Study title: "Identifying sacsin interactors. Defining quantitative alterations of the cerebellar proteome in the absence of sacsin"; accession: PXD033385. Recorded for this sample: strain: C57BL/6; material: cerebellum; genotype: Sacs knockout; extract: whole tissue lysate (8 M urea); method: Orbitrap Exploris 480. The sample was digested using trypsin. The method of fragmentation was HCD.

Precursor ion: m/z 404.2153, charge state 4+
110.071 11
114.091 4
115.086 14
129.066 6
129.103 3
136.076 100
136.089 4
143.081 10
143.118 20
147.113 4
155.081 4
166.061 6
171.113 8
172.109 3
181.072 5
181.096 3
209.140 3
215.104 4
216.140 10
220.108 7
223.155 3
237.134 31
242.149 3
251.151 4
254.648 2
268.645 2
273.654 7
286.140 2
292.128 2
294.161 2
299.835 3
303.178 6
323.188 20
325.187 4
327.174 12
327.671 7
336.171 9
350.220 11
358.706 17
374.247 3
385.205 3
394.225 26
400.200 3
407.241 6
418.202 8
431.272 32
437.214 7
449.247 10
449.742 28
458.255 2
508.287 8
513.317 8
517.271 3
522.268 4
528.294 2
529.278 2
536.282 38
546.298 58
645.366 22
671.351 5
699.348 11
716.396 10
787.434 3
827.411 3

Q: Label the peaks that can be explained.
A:
147.113,y1
374.247,y3
431.272,y4
216.140,y4^2+
546.298,y5
273.654,y5^2+
645.366,y6
323.188,y6^2+
716.396,y7
358.706,y7^2+
787.434,y8
394.225,y8^2+
458.255,y9^2+
237.134,b2
350.220,b3
407.241,b4
536.282,b5
268.645,b5^2+
699.348,b6
827.411,b7
129.103,y1-H2O
528.294,y5-H2O
529.278,y5-NH3
449.247,y9-H2O^2+
449.742,y9-NH3^2+
209.140,a2
508.287,a5
671.351,a6
115.086,internal-AA-CO
129.066,internal-GA
143.081,internal-AA
143.118,internal-LG-CO
171.113,internal-LG
215.104,internal-VD
223.155,internal-HL-CO
242.149,internal-AAV
251.151,internal-HL
286.140,internal-AVD
292.128,internal-YQ
437.214,internal-HLGE
110.071,immonium H
136.076,immonium Y

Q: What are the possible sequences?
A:
- VHLGEYQAAVDGARK	0.99